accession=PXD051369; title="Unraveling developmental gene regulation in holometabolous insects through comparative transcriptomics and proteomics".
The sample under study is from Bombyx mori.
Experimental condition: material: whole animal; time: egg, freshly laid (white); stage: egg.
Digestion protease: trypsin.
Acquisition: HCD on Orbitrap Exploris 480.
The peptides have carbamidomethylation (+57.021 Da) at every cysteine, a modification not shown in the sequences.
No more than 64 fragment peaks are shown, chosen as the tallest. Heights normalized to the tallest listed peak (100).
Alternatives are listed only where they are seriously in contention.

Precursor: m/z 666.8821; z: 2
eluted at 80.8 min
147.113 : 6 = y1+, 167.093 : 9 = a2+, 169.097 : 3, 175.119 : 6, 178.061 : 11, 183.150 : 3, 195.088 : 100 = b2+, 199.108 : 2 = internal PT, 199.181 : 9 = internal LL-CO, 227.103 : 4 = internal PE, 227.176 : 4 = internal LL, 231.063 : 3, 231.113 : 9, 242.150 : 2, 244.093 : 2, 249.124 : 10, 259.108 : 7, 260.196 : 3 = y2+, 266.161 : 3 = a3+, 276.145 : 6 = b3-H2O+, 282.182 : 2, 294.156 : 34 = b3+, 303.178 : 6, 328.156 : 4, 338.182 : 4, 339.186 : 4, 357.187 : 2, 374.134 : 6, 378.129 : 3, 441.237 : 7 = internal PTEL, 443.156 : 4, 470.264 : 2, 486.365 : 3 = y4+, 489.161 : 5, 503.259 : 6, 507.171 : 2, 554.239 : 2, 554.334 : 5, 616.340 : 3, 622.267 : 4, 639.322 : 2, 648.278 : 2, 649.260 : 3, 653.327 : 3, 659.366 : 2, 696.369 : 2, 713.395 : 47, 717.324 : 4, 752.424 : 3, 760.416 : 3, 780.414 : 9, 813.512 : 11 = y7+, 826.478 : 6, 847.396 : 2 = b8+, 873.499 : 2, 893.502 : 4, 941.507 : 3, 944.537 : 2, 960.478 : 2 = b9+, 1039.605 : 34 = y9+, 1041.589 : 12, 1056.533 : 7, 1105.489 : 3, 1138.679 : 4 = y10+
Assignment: GHVPEPTELLLK
ID confidence: 0.99
Alternative assignments: -
Modifications: none
Theoretical neutral mass: 1331.7449 Da
Error: +3.6 ppm
Cleavages seen: 7 of 11
Observed mass: 1331.750 Da
Probable second peptide in the scan: EFDDLPIAEQR/2 at m/z 666.83, with y1+ 175.12, y2+ 303.18, y4+ 503.26, b4+ 507.17, y5+ 616.34, y6+ 713.40, y7+ 826.48, y8+ 941.51, y9+ 1056.53